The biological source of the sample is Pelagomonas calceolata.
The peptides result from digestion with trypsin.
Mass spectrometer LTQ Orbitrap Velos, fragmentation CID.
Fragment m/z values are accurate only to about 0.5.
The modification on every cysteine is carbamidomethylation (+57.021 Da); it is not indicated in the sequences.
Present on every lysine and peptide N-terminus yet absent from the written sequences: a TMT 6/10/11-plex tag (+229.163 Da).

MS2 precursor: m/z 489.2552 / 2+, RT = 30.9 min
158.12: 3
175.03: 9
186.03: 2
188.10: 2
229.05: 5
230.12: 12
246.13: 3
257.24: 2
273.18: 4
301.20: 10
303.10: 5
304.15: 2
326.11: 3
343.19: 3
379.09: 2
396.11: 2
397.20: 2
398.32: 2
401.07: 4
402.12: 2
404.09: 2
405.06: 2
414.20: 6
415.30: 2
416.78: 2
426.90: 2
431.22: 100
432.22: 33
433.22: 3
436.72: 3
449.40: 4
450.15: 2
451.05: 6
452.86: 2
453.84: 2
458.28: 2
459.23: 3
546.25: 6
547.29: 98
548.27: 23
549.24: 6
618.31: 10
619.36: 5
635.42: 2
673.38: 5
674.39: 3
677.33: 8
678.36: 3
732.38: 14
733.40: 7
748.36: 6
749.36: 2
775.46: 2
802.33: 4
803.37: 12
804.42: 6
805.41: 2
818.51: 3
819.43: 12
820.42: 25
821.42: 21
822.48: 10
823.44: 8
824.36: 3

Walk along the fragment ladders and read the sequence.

Precursor at m/z 489.2552 and 2+, hence neutral mass 976.496 Da.

y ions in order from the C-terminus, measured from water plus a proton (19.018):
y1 175.03: +156.01 = R
y2 246.13: +71.10 = A
y4 431.22: +185.09 = a gap that fits A + N, or G + Q (order open)
y5 546.25: +115.03 = D
y6 677.33: +131.08 = M
Whole peptide (MH+) minus the last y ion: 300.17 = A with the terminal +229.16

Series: b; read from: N-terminus; start: a proton (1.007):
b1 301.20: +300.19 = A with the terminal +229.16
b3 547.29: +246.09 = a gap that fits D + M, or F + V, or M(+15.99) + V (order open)
b4 618.31: +71.02 = A
b5 732.38: +114.07 = N
b6 803.37: +70.99 = A
Delta mass, final b ion to full peptide (MH+ minus water): 156.12 = R

AMDANAR matches; calculated mass 976.496 Da.

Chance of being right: 99%
Annotated peaks: y1-NH3 (158.12) | y1 (175.03) | y2 (246.13) | a1 (273.18) | b1 (301.20) | y3-NH3 (343.19) | y4 (431.22) | y5 (546.25) | b3 (547.29) | b3 iso1 (548.27) | b4 (618.31) | b4 iso1 (619.36) | y6 (677.33) | y6 iso1 (678.36) | b5 (732.38) | b5 iso1 (733.40) | b6 (803.37) | b6 iso1 (804.42)